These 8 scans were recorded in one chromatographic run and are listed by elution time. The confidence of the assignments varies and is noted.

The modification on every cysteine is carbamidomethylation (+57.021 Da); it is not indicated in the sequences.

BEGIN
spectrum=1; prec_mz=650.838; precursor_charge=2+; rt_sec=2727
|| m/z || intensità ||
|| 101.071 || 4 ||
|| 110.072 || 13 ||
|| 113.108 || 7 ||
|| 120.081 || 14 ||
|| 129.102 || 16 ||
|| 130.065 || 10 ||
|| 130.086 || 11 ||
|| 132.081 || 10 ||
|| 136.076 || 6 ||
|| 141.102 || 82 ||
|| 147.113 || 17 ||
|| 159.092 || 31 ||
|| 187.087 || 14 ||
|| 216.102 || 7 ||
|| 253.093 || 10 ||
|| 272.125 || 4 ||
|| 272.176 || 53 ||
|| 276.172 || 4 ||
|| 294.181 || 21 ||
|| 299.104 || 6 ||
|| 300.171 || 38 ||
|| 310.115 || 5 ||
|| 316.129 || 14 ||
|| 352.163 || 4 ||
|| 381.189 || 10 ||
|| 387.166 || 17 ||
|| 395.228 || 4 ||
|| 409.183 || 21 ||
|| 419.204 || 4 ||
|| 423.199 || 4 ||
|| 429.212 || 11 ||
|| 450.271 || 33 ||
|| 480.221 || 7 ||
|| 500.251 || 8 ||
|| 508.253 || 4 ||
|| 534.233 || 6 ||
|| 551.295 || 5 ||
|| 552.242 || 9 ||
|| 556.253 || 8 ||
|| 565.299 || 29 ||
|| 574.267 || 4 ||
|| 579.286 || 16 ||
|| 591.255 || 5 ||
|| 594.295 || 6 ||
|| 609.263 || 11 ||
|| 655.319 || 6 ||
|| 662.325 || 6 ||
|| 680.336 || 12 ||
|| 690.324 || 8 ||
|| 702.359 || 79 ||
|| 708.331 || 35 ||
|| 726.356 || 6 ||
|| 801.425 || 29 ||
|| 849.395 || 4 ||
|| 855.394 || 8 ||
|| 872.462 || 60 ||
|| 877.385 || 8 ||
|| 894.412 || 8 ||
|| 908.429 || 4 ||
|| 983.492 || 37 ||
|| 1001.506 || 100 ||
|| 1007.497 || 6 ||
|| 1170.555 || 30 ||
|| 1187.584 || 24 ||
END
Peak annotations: 147.113 y_1; 294.181 y_2; 450.271 y_4; 565.299 y_5; 702.359 y_6; 801.425 y_7; 872.462 y_8; 1001.506 y_9; 1187.584 y_10; 594.295 y_10 2+; 300.171 b_2; 429.212 b_3; 500.251 b_4; 908.429 b_8; 1007.497 b_9; 129.102 y_1-H2O; 130.086 y_1-NH3; 276.172 y_2-H2O; 983.492 y_9-H2O; 1170.555 y_10-NH3; 272.176 a_2; 253.093 HD internal; 272.125 DGV internal; 310.115 HDG internal; 316.129 WE internal; 352.163 VHD internal; 387.166 WEA internal; 409.183 VHDG internal; 423.199 AVHD internal; 110.072 Imm-H; 120.081 Imm-F; 159.092 Imm-W
Best candidate: IWEAVHDGVFK (confident)
Theoretical neutral mass: 1299.6612 Da | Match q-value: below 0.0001 | Residues the ladder does not order: none

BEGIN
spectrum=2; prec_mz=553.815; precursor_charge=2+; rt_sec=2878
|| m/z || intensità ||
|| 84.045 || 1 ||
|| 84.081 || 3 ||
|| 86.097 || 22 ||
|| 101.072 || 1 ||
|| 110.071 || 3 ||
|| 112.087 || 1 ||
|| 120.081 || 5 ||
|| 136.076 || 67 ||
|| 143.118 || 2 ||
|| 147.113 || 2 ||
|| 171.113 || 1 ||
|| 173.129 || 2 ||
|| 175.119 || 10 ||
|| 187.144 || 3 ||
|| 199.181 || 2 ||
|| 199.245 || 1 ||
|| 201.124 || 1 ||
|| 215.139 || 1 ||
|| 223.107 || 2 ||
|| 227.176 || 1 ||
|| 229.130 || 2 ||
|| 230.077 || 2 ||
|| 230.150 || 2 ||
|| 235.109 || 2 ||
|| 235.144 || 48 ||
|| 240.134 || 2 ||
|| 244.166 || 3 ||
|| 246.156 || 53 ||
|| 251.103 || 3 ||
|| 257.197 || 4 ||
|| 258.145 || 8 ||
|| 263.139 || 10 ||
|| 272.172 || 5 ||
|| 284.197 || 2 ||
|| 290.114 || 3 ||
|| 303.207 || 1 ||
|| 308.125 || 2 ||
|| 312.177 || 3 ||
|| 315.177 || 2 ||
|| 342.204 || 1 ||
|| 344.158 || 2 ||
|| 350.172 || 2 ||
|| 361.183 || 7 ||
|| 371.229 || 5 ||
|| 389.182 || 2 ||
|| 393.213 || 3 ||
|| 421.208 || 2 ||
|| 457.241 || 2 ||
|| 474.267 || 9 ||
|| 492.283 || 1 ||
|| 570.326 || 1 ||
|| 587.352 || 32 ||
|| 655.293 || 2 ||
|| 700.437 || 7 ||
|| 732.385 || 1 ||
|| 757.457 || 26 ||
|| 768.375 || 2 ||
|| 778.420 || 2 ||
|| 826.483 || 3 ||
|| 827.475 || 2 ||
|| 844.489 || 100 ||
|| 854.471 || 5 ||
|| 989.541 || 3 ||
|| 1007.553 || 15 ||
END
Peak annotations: 175.119 y_1; 246.156 y_2; 361.183 y_3; 474.267 y_4; 587.352 y_5; 700.437 y_6; 757.457 y_7; 844.489 y_8; 1007.553 y_9; 263.139 b_2; 350.172 b_3; 229.130 y_2-NH3; 344.158 y_3-NH3; 457.241 y_4-NH3; 570.326 y_5-NH3; 826.483 y_8-H2O; 989.541 y_9-H2O; 389.182 b_4-H2O; 235.144 a_2; 143.118 GI-CO internal; 171.113 GI internal; 199.181 IL-CO internal; 223.107 YS-CO internal; 227.176 IL internal; 240.134 SGI-H2O internal; 251.103 YS internal; 258.145 SGI internal; 284.197 GIL internal; 290.114 YSG-H2O internal; 308.125 YSG internal; 342.204 LID internal; 371.229 SGIL internal; 421.208 YSGI internal; 86.097 Imm-L/I; 112.087 Imm-R-NH3; 136.076 Imm-Y
Best candidate: VYSGILIDAR (confident)
Theoretical neutral mass: 1105.6132 Da | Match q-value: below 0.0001 | Protein: OmpA family protein (FUT82_08765, A0A0B7GWQ9) | Residues the ladder does not order: none

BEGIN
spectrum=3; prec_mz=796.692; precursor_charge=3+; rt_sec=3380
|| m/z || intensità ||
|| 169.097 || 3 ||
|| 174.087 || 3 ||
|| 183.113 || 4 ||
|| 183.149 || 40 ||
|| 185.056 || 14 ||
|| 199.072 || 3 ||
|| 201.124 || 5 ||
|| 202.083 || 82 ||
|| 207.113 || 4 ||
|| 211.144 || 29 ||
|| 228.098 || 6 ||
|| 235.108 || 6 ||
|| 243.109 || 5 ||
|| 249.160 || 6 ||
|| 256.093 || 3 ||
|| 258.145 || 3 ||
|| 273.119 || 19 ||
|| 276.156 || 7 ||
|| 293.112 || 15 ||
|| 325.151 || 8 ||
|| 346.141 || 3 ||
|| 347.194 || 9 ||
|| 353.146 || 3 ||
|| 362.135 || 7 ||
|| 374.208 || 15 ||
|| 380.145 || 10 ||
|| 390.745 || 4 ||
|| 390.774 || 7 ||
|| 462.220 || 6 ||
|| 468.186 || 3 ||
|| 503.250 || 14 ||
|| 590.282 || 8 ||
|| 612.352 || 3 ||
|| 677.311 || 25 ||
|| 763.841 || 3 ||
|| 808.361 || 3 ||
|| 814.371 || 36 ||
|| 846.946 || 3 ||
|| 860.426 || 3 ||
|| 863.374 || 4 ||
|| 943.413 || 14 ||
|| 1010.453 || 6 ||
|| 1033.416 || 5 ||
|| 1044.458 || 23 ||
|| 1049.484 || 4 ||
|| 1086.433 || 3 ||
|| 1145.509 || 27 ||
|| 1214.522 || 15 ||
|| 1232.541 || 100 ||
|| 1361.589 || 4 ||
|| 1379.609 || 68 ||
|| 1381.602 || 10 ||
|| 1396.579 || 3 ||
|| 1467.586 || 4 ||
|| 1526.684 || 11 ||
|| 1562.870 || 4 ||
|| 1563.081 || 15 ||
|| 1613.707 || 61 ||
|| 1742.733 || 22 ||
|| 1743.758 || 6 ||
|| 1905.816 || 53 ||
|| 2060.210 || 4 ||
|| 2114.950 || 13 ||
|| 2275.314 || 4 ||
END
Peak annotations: 276.156 y_2; 347.194 y_3; 462.220 y_4; 590.282 y_5; 677.311 y_6; 814.371 y_7; 943.413 y_8; 1044.458 y_9; 1145.509 y_10; 1232.541 y_11; 1379.609 y_12; 1526.684 y_13; 763.841 y_13 2+; 1613.707 y_14; 1905.816 y_16; 202.083 b_2; 273.119 b_3; 258.145 y_2-H2O; 1214.522 y_11-H2O; 1361.589 y_12-H2O; 863.374 y_15-NH3 2+; 1049.484 y_18-H2O 2+; 185.056 b_2-NH3; 256.093 b_3-NH3; 353.146 b_4-NH3; 174.087 a_2; 169.097 AP internal; 183.149 PL-CO internal; 207.113 SF-CO internal; 211.144 PL internal; 235.108 SF internal; 293.112 YE internal; 362.135 YES-H2O internal; 374.208 PLY internal; 380.145 YES internal; 468.186 HSQD internal; 503.250 PLYE internal
Best candidate: SNAPLYESFFSTTEHSQDAEK (confident)
Theoretical neutral mass: 2387.0553 Da | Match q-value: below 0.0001 | Protein: Phenylalanine--tRNA ligase beta subunit (pheT, A0A0B7GSH2) | Residues the ladder does not order: S1-N2, P4-L5, Y6-E7, E20-K21

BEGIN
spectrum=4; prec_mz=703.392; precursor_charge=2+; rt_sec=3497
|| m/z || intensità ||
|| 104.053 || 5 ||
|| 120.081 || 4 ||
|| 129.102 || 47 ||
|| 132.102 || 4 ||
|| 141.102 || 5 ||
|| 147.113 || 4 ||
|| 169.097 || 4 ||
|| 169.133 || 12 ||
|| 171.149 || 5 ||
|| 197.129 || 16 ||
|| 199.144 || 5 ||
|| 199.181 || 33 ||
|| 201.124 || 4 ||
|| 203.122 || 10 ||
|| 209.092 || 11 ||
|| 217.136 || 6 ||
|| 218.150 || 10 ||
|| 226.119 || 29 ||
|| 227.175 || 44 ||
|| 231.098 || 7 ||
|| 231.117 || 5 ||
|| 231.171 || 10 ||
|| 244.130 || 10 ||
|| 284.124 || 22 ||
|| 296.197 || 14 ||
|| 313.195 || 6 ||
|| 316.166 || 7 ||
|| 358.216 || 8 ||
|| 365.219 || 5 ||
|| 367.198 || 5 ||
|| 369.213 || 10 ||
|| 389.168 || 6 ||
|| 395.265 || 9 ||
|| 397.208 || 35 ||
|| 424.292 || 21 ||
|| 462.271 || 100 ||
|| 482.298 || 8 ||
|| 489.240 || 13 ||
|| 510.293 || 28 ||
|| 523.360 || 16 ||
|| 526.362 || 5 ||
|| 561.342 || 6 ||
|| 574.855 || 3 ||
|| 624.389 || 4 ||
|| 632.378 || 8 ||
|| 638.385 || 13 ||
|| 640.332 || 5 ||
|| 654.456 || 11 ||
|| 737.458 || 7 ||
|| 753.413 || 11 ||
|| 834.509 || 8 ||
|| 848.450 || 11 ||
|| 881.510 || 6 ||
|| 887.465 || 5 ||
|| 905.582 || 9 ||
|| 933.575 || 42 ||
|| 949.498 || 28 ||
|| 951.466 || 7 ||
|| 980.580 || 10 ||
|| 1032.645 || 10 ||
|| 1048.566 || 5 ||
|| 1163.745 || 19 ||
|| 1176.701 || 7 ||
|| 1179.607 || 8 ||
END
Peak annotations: 147.113 y_1; 218.150 y_2; 365.219 y_3; 462.271 y_4; 561.342 y_5; 632.378 y_6; 848.450 y_8; 949.498 y_9; 1048.566 y_10; 1179.607 y_11; 227.175 b_2; 358.216 b_3; 129.102 y_1-H2O; 201.124 y_2-NH3; 199.181 a_2; 316.166 PFA internal; 389.168 TSEA internal; 397.208 EAVP internal; 104.053 Imm-M; 120.081 Imm-F
Best candidate: ILMVTSEAVPFAK (confident)
Theoretical neutral mass: 1404.7687 Da | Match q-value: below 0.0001 | Protein: Glycogen synthase (glgA, A0A0B7GT63) | Residues the ladder does not order: S6-E7
Likely interfering peptide: DKPADLIKPVVVI (2+, m/z 703.94): 132.102 y_1; 231.171 y_2; 244.130 b_2; 526.362 y_5; 640.332 b_6; 654.456 y_6; 753.413 b_7; 881.510 b_8; 1163.745 y_11; 1176.701 b_11

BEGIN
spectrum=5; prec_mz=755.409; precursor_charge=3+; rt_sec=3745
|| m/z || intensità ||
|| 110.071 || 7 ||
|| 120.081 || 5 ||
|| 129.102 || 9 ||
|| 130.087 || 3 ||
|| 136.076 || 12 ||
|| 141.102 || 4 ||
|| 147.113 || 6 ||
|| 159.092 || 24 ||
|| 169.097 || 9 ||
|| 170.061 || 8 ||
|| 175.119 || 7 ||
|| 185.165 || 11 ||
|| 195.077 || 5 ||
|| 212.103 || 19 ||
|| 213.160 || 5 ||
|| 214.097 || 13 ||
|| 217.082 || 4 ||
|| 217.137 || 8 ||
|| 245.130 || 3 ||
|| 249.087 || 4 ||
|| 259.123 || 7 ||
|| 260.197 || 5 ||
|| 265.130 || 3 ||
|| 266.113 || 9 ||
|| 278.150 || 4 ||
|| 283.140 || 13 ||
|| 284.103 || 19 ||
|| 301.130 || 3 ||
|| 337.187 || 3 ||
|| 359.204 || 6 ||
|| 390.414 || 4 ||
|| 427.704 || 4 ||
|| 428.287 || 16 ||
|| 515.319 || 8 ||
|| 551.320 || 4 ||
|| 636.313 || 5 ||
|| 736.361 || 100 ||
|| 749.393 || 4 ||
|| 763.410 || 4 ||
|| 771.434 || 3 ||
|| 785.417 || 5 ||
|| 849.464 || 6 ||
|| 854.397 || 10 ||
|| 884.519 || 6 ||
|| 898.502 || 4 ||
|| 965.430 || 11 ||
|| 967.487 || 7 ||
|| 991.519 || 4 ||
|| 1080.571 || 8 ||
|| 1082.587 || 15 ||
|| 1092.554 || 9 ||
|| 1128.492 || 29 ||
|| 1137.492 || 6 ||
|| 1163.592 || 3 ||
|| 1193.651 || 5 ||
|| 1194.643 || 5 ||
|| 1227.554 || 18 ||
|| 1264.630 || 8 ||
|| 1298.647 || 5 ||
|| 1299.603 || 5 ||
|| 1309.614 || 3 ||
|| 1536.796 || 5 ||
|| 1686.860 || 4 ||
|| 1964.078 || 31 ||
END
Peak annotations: 147.113 y_1; 260.197 y_2; 428.287 y_4; 515.319 y_5; 771.434 y_7; 884.519 y_8; 1964.078 y_17; 301.130 b_2; 967.487 b_16 2+; 129.102 y_1-H2O; 130.087 y_1-NH3; 284.103 b_2-NH3; 1137.492 b_9-NH3; 159.092 Imm-W
Best candidate: WNPDEQRLDILLQQSPALK (probable)
Theoretical neutral mass: 2263.1961 Da | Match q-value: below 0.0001 | Protein: Pseudouridine synthase (TPHV1_230013, A0A0B7GZ48) | Residues the ladder does not order: W1-N2, P3-L11
Likely interfering peptide: NPAVYNDPFMWR (2+, m/z 755.35): 175.119 y_1; 212.103 b_2; 283.140 b_3; 736.361 y_5; 965.430 y_7; 1128.492 y_8

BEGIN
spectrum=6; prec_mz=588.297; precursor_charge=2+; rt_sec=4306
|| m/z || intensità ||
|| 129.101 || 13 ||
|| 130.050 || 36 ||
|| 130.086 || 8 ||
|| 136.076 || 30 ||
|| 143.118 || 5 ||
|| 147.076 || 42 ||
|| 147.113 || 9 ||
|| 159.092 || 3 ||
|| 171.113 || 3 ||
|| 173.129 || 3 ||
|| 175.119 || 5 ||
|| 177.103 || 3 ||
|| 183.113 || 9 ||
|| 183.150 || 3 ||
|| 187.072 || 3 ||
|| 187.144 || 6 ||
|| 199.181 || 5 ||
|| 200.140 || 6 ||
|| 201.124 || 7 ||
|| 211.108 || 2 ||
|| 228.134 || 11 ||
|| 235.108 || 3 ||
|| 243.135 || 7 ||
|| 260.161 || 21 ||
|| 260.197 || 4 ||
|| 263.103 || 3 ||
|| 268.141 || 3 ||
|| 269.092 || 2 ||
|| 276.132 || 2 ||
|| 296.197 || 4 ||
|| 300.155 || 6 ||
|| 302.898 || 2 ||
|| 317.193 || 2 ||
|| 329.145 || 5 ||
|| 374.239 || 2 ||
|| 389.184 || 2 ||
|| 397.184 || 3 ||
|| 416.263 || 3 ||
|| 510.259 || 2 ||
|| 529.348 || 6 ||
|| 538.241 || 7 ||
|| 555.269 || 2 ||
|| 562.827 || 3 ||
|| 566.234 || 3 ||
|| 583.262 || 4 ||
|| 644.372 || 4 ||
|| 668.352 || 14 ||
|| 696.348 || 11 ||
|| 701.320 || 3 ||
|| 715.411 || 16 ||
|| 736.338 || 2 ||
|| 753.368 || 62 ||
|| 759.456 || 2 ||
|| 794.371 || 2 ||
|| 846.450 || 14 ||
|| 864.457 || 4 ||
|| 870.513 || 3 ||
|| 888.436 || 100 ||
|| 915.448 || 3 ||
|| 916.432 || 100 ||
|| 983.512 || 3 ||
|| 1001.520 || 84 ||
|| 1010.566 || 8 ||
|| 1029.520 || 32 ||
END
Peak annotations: 147.076 y_1; 260.161 y_2; 268.141 b_2; 397.184 b_3; 583.262 b_4; 696.348 b_5; 753.368 b_6; 916.432 b_7; 1029.520 b_8; 130.050 y_1-NH3; 243.135 y_2-NH3; 566.234 b_4-NH3; 736.338 b_6-NH3; 555.269 a_4; 668.352 a_5; 888.436 a_7; 1001.520 a_8; 143.118 LG-CO internal; 171.113 LG internal; 136.076 Imm-Y; 159.092 Imm-W
Best candidate: [Gln->pyro-Glu]-QREWLGYLQ (confident)
Theoretical neutral mass: 1174.5771 Da | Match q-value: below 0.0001 | Residues the ladder does not order: Q1-R2

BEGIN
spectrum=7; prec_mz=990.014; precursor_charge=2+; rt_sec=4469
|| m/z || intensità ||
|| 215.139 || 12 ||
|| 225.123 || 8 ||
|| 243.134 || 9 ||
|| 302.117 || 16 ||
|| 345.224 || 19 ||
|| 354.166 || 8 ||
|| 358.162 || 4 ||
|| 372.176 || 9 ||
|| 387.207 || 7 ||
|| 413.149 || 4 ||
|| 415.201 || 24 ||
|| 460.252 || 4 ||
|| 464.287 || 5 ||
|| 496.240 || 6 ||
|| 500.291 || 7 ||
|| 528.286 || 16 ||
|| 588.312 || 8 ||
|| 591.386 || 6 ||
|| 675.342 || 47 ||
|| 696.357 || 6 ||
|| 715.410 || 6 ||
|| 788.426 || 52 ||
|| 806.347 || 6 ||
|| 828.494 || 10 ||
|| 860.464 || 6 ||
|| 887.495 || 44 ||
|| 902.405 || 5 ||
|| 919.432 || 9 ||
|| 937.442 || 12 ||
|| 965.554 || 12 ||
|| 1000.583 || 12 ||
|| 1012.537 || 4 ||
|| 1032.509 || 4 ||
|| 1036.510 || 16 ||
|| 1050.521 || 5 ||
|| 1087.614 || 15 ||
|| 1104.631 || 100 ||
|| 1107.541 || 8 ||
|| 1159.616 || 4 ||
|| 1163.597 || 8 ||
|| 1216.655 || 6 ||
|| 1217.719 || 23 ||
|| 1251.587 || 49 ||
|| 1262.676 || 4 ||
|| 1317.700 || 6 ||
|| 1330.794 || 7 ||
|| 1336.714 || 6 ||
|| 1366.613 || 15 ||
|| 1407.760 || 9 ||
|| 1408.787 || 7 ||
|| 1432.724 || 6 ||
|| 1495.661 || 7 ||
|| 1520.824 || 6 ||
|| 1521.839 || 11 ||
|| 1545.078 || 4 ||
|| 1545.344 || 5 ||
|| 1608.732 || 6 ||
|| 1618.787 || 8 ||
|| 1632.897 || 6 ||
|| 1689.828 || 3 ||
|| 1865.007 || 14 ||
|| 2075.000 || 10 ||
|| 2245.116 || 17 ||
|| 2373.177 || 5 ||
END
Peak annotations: 496.240 y_4; 696.357 y_6; 1104.631 y_10; 1217.719 y_11; 1330.794 y_12; 1087.614 y_10-NH3
Best candidate: SMEPGM[Oxidation]IIPVVITVYADK (likely); alternatively SM[Oxidation]EPGMIIPVVITVYADK (unlikely)
The peaks do not settle the modification site.
Protein: Large ribosomal subunit protein uL11 (rplK, A0A0B7GUF1)
Likely interfering peptide: QAEAEGQEFISGTVIAEELHLEAIQVR (3+, m/z 989.84): 715.410 y_6; 828.494 y_7; 965.554 y_8; 1336.714 y_11; 1407.760 y_12; 1865.007 y_17

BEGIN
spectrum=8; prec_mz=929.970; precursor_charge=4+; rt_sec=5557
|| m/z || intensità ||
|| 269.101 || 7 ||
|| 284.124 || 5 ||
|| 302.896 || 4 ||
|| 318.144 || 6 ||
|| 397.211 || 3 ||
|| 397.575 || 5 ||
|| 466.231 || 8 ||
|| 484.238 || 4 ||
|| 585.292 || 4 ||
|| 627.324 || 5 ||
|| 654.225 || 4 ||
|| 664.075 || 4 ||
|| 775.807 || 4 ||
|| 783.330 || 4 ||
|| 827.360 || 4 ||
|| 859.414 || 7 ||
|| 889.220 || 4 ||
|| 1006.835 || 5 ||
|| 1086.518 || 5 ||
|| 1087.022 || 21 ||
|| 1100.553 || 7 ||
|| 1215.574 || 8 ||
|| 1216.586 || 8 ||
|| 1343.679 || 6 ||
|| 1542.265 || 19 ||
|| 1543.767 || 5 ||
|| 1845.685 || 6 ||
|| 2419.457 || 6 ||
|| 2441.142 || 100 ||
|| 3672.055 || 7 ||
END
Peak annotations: 627.324 y_5; 859.414 y_7; 1100.553 y_9; 1215.574 y_10; 1343.679 y_11; 1543.767 y_13; 1086.518 y_19 2+; 2441.142 y_22; 284.124 b_3-H2O; 397.211 b_4-H2O; 484.238 b_5-H2O; 1216.586 y_10 M+1
Best candidate: ETALSVVYTALKPGDPMTVEAAEKDLQTMFFSAR (possible)

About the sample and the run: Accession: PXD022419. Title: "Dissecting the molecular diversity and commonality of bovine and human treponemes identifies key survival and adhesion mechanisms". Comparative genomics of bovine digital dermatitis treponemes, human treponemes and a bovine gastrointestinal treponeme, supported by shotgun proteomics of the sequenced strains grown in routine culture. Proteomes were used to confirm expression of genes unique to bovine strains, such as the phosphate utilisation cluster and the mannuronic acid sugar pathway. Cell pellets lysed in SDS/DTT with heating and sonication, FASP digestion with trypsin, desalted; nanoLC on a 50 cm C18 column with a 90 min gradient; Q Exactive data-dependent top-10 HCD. Sample details: organism: Treponema phagedenis; material: cell pellet. Enzymatic digestion was performed using trypsin. Recorded on Q Exactive.